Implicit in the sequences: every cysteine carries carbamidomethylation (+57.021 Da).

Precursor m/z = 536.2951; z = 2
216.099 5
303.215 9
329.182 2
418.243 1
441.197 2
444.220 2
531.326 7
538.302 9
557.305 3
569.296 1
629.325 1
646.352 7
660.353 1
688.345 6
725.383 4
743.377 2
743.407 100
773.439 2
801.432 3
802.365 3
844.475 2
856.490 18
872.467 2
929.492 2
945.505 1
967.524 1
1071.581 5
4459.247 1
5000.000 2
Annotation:
- y(2), 303.215
- y(3), 418.243
- y(4), 531.326
- y(5), 646.352
- y(6), 743.407
- y(7), 856.490
- b(2), 216.099
- b(3), 329.182
- y(5)-NH3, 629.325
- y(8)-NH3, 967.524
- precursor, 1071.581
- internal PDID, 441.197
- internal PDIDK, 569.296
Call: SQIPDIDKR
Assignment confidence: very high, 99%
Calculated monoisotopic mass: 1070.5720 Da; Precursor mass error: +3.4 ppm; Intensity explained: 78%; Bonds covered: 6 of 8; Measured neutral mass: 1070.576 Da; Order taken from the database: S1-Q2, K8-R9

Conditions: Taxon: Adineta vaga. Sample details: material: whole animal soluble protein extract. Digestion was done with trypsin. Instrument = timsTOF Pro.